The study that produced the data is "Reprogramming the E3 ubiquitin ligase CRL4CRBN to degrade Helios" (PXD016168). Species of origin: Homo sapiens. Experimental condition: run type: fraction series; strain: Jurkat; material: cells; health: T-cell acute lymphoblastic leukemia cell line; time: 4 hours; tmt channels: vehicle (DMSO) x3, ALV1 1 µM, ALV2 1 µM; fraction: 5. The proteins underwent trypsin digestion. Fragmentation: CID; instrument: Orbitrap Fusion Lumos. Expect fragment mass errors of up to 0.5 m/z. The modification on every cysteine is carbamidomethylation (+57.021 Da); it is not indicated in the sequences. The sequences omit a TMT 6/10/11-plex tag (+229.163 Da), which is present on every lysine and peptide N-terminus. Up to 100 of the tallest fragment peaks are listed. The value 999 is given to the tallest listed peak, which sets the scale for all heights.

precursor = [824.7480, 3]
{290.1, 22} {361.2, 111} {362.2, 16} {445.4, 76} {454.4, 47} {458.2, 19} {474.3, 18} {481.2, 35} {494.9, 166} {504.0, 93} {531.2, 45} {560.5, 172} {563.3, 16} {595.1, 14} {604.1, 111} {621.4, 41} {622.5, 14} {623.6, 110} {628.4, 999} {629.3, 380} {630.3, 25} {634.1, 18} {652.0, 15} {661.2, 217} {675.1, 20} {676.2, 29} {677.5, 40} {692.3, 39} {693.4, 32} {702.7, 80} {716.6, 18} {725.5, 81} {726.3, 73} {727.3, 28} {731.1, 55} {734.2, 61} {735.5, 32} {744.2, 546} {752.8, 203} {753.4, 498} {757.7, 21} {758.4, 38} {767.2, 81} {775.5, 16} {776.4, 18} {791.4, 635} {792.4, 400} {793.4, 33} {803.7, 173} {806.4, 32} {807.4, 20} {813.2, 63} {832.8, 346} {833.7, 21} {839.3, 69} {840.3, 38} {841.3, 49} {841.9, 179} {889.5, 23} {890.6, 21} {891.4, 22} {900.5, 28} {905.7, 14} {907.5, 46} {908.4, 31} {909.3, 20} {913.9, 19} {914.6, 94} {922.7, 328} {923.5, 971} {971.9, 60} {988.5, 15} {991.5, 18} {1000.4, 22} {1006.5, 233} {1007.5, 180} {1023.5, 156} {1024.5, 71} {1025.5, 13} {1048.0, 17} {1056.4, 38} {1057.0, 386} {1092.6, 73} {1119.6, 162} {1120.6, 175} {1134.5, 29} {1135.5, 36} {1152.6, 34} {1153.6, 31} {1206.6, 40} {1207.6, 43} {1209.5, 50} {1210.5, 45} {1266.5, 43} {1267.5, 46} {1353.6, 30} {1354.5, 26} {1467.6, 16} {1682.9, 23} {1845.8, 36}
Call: DLYANTVLSGGT(+27.99)TMYPGIADR, probable, 90%
Modified residues: formylation on T12 | Calculated monoisotopic mass: 2471.2205 Da | Observed mass: 2471.222 Da
Fragment assignments:
y(2)	290.1
y(3)	361.2
y(3) 13C	362.2
b(2)	458.2
y(4)	474.3
b(7)++	504.0
y(5)	531.2
b(8)++	560.5
b(9)++	604.1
b(3)	621.4
b(3) 13C	622.5
b(10)-H2O++	623.6
y(6)	628.4
y(6) 13C	629.3
b(11)++	661.2
y(13)++	677.5
b(4)	692.3
b(12)++	725.5
b(13)-H2O++	767.2
y(7)	791.4
y(7) 13C	792.4
b(5)	806.4
b(5) 13C	807.4
b(14)-H2O++	832.8
b(6)-H2O	889.5
b(6)	907.5
b(6) 13C	908.4
b(15)++ or y(8)	922.7
b(7)	1006.5
b(7) 13C	1007.5
y(9)	1023.5
y(9) 13C	1024.5
b(8)	1119.6
y(10)-H2O	1134.5
y(10)-NH3	1135.5
y(10)	1152.6
y(10) 13C	1153.6
b(9)	1206.6
y(11)	1209.5
y(11) 13C	1210.5
y(12)	1266.5
y(13)	1353.6
y(13) 13C	1354.5